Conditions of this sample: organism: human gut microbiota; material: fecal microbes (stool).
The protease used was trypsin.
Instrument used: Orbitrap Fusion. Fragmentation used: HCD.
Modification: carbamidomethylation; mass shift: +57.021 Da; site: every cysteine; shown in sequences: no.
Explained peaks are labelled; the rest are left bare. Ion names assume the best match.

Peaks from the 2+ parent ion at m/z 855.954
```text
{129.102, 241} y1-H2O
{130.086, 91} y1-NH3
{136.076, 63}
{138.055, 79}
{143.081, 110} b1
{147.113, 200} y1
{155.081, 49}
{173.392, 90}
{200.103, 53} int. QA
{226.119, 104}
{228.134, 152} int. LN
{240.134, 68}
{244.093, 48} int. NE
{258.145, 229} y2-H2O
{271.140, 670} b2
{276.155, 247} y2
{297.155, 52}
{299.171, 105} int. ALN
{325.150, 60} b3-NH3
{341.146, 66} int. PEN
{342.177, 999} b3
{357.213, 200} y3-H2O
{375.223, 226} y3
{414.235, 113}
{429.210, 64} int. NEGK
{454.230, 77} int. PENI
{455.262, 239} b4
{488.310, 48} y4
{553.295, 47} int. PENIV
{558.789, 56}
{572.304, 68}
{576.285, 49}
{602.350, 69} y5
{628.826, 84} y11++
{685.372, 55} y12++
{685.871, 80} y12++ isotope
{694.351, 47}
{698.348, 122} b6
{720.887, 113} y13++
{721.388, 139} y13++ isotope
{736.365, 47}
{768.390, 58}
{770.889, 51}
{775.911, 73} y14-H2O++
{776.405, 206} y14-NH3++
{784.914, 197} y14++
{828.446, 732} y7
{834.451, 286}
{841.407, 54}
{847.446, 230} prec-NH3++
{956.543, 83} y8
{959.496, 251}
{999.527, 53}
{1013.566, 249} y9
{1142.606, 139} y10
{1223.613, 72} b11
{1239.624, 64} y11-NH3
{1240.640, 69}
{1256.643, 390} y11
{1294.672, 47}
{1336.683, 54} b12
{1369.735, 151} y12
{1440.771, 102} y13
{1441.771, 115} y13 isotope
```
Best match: (+43.01)-VQALNEGKPENIVEK [probable, 90%]
Chemical formula: C73H123N21O26 | Theoretical neutral mass: 1709.8948 Da | Bonds covered: 13 of 14 | Measured neutral mass: 1709.893 Da